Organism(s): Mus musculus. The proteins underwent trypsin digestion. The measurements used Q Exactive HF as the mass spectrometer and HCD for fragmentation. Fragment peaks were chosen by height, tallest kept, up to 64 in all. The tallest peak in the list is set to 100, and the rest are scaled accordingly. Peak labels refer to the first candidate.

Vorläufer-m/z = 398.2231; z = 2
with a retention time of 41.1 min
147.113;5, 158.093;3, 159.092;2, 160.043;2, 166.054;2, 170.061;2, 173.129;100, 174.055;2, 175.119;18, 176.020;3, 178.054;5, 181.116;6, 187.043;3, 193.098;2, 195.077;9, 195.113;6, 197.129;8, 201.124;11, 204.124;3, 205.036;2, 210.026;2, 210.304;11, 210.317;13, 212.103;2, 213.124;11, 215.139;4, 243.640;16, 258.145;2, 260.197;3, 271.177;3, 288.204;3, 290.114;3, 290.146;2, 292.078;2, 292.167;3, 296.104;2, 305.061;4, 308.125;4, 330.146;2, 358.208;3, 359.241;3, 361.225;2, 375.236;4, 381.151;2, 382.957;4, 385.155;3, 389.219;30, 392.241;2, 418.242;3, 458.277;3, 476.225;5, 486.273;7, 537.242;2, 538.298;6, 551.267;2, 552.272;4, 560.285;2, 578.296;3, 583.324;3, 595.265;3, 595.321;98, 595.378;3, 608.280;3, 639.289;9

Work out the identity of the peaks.
158.093 y1-17
173.129 a2
175.119 y1
201.124 b2
258.145 b3
271.177 y2-17
288.204 y2
290.114 int GYS-18
308.125 int GYS
358.208 y3-17
375.236 y3
389.219 parent-18^2
538.298 y4
578.296 y5-17
595.321 y5

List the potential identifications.
SIGYSIR
Confidence in the match: 0.90
Next best: -

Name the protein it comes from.
Cadherin-5 (Cdh5, P55284), residues 403 to 409.

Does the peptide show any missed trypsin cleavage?
None.

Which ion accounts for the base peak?
At m/z 173.129 the ion is a2, which denotes the first 2 residues (SI), charge 1+, minus CO.